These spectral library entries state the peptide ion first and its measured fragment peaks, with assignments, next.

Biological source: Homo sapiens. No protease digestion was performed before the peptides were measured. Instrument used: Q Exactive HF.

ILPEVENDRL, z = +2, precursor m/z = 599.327
84.0451, 0.06 [imm E-H2O]
84.0810, 0.10
86.0967, 1.00 [imm L/I]
97.0284, 0.05
100.7520, 0.04
102.0551, 0.05 [imm E]
112.0505, 0.05
113.0456, 0.04
120.0805, 0.06
129.1018, 0.12
132.1020, 0.05 [y1]
136.0616, 0.14
136.0751, 0.05
152.0566, 0.14
156.0509, 0.04
179.2314, 0.03
183.1128, 0.05
197.1270, 0.05
199.1077, 0.29 [int(PE-CO)]
199.1797, 0.44 [a2]
227.1020, 0.48 [int(PE)]
227.1747, 0.09 [b2]
230.9792, 0.07
288.2014, 0.11 [y2]
326.1689, 0.05 [int(PEV)]
420.6944, 0.07
429.7014, 0.11
469.7328, 0.05
475.8218, 0.04
477.2303, 0.07 [y8-H2O++]
486.2438, 0.32 [y8++]
517.2731, 0.09 [y4]
646.3146, 0.19 [y5]
745.3812, 0.42 [y6]
831.9914, 0.04
874.4213, 0.30 [y7]
971.4816, 0.42 [y8]
982.8349, 0.05
Reliability: firm, 99%